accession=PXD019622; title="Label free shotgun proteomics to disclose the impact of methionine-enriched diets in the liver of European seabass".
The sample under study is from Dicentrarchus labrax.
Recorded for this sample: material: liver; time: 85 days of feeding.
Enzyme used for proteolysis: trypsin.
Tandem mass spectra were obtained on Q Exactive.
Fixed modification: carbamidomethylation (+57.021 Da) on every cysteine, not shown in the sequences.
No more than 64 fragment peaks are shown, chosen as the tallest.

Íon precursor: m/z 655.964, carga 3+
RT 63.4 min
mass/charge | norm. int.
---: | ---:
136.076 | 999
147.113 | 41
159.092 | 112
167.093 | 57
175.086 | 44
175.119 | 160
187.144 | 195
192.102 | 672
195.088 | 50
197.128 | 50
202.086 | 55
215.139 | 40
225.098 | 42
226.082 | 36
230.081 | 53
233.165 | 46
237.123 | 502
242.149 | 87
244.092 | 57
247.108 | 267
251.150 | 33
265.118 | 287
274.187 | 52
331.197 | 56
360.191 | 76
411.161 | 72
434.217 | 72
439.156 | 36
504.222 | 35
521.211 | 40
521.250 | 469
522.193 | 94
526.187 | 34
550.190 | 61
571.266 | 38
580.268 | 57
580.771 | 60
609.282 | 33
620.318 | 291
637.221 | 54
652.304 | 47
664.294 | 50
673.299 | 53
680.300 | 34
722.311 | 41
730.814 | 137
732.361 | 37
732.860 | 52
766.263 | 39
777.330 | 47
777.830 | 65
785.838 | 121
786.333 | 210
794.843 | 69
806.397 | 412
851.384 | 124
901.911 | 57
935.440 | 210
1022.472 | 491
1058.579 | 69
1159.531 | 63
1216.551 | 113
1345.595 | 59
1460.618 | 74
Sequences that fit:
1. YTIQDEGHSEWVSCVR, 99%
Mods: only the fixed ones | Elemental formula: C84H124N24O29S | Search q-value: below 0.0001 | Precursor neutral mass: 1964.870 Da | Order taken from the database: none
Identified fragments:
175.119,y1
274.187,y2
434.217,y3
521.250,y4
620.318,y5
806.397,y6
935.440,y7
1022.472,y8
1159.531,y9
580.268,y9++
1216.551,y10
1345.595,y11
673.299,y11++
1460.618,y12
730.814,y12++
794.843,y13++
851.384,y14++
901.911,y15++
265.118,b2
504.222,y4-NH3
571.266,y9-H2O++
664.294,y11-H2O++
785.838,y13-H2O++
786.333,y13-NH3++
247.108,b2-H2O
360.191,b3-H2O
237.123,a2
167.093,internal GH-CO
187.144,internal TI-CO
195.088,internal GH
197.128,internal TI-H2O
215.139,internal TI
225.098,internal HS
242.149,internal IQ
244.092,internal QD
411.161,internal EGHS
439.156,internal DEGH
136.076,imm(Y)
159.092,imm(W)
580.771,y9++ 13C